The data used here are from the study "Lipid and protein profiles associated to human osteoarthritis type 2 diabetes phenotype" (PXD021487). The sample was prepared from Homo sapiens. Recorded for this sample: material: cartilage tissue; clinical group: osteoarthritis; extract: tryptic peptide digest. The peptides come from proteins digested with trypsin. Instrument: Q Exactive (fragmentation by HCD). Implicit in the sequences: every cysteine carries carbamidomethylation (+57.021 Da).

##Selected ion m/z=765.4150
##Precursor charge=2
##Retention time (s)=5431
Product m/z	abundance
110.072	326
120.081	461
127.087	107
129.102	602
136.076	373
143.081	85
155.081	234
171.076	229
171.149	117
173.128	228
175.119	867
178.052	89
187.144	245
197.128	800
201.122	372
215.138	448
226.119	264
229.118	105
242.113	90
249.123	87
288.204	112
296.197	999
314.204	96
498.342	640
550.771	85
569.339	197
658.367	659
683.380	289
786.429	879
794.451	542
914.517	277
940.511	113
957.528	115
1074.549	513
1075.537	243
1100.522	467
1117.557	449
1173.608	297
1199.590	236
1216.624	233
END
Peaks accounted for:
175.12  y1 +R
288.20  y2 +L
498.34  y4 +PL
658.37  y5 +C
786.43  y6 +Q
957.53  y7 +K[Carbamyl]
1117.56  y8 +C
1216.62  y9 +V
215.14  b2 +LT
314.20  b3 +V
940.51  y7-NH3
1100.52  y8-NH3
550.77  y8-NH3++
1199.59  y9-NH3
197.13  b2-H2O
296.20  b3-H2O
187.14  a2
173.13  int. TV-CO
201.12  int. TV
Candidates: {"LTVVCK[Carbamyl]QCPLLR": "probable"}
Modifications: carbamylation on K6
Monoisotopic mass: 1528.8218 Da
Precursor mass error: -4.1 ppm
Bond coverage: 9 of 11
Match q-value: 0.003
Taxon: Homo sapiens
Neutral mass: 1528.815 Da